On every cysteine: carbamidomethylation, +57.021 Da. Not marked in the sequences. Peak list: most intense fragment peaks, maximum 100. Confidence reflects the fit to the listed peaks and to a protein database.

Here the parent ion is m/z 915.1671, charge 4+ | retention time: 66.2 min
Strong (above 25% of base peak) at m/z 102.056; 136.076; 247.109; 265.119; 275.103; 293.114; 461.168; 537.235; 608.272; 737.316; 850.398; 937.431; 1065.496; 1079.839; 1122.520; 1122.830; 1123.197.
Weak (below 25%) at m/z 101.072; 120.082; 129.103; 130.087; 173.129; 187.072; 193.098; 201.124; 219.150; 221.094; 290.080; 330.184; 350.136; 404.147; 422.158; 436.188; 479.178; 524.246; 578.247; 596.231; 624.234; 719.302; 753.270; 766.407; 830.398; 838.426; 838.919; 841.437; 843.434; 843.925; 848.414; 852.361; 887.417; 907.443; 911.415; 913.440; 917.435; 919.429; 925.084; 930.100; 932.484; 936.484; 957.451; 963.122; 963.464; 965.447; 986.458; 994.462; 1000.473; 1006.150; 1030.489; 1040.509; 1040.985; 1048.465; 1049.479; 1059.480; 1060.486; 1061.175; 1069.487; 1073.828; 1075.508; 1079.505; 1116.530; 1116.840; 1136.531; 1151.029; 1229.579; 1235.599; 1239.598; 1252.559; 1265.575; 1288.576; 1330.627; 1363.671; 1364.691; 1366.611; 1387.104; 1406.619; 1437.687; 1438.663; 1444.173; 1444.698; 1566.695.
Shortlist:
1. EYEGYEVESSLKDASFEKEATEAQSLEATCEK, probability 0.70
2. EYEGYEVESSLKN[Deamidated]ASFEKEATEAQSLEATCEK, probability 0.20
Different peptides fit this precursor.
Observed mass: 3656.639 Da
Fragment annotation, taking the likeliest candidate:
y3	436.19
y4	537.24
y5	608.27
y6	737.32
y7	850.40
y8	937.43
y9	1065.50
y10	1136.53
y11	1265.58
y12	1366.61
y14	1566.70
y20(2+)	1122.52
y25(3+)	930.10
y26(2+)	1444.17
y26(3+)	963.12
y27(3+)	1006.15
y28(3+)	1060.49
y29(3+)	1079.51
b2	293.11
b3	422.16
b4	479.18
y1-18	129.10
y1-17	130.09
y6-18	719.30
y8-18	919.43
y9-17	1048.47
y9-18(2+)	524.25
b2-18	275.10
b3-18	404.15
b4-18	461.17
b5-18	624.23
b6-18	753.27
b22-18(2+)	1252.56
b23-17(2+)	1288.58
a1	102.06
a2	265.12
int. SL-28	173.13
int. EG	187.07
int. GY-28	193.10
int. SL	201.12
int. GY	221.09
int. CE	290.08
int. YEG	350.14
imm(Q)	101.07
imm(F)	120.08
imm(Y)	136.08
y26(3+) iso1	963.46
y29(3+) iso1	1079.84

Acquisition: The sample originates from Homo sapiens. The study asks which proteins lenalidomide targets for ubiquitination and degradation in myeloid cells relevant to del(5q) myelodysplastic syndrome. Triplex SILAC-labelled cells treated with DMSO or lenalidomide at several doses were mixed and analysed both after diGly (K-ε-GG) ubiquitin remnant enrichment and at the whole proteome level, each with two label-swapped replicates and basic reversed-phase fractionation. Conditions of this sample: extract: whole proteome; method: triplex SILAC (light/medium/heavy), basic reversed-phase fractionation, Q Exactive; silac mix: light DMSO, medium lenalidomide 1 uM, heavy lenalidomide 10 uM; fraction: 13. Digestion was done with trypsin. Ion dissociation was performed by HCD.